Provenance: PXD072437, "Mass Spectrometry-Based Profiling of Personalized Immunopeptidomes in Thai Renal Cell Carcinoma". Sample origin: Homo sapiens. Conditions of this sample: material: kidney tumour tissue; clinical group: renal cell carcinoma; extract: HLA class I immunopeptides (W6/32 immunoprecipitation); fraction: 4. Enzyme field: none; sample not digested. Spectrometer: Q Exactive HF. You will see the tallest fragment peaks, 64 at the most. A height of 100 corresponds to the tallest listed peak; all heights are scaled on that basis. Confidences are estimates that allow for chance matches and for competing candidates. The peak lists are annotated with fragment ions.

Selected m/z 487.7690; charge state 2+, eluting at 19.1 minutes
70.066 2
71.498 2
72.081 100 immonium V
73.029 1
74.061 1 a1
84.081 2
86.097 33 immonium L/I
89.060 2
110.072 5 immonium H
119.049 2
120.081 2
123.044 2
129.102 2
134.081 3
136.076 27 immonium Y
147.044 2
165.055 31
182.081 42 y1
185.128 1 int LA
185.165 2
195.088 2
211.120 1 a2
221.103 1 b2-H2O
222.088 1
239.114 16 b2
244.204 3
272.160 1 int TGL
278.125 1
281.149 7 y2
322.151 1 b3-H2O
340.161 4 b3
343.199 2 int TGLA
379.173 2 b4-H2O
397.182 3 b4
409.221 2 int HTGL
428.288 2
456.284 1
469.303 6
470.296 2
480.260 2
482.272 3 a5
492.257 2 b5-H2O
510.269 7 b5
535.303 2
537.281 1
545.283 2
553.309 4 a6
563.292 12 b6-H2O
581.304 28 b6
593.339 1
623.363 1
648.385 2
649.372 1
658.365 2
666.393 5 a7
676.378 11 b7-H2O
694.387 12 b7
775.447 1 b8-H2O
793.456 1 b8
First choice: THTGLALVY
Confidence in the match: 0.99
Modifications: none
Molecular formula: C45H71N11O13
Share of listed intensity explained: 79%
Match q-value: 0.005
Order not fixed by the main ion series: T1-H2